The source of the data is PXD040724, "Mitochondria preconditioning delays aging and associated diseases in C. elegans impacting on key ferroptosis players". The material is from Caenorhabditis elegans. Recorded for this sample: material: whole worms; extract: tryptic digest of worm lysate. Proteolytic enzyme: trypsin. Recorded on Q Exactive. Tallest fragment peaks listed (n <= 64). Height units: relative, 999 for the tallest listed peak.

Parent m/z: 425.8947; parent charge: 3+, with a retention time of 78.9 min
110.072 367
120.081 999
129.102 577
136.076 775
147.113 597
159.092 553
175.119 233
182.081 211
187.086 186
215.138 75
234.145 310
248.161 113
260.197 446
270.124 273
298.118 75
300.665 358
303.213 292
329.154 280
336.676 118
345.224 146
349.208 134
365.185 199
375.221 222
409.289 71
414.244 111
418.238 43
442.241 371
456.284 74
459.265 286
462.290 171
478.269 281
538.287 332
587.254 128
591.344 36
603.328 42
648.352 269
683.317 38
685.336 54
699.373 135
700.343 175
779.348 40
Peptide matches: {"GRDLWGELTTK": 0.99}
Molecular formula: C56H90N16O18
Monoisotopic mass: 1274.6619 Da
Precursor mass error: +0.3 ppm
Explained intensity: 32%
Backbone bonds with an ion: 8 of 10
Protein's organism: Caenorhabditis elegans
Precursor neutral mass: 1274.662 Da
Residues the ladder does not order: G1-D3
Fragment matches: y1+ +K (147.113); y2+ +T (248.161); y3+ +T (349.208); y4+ +L (462.290); y5+ +E (591.344); y6+ +G (648.352); b3+ +GRD (329.154); b4+ +L (442.241); b6+ +WG (685.336); y1-H2O+ (129.102); a4+ (414.244); Imm-W (159.092)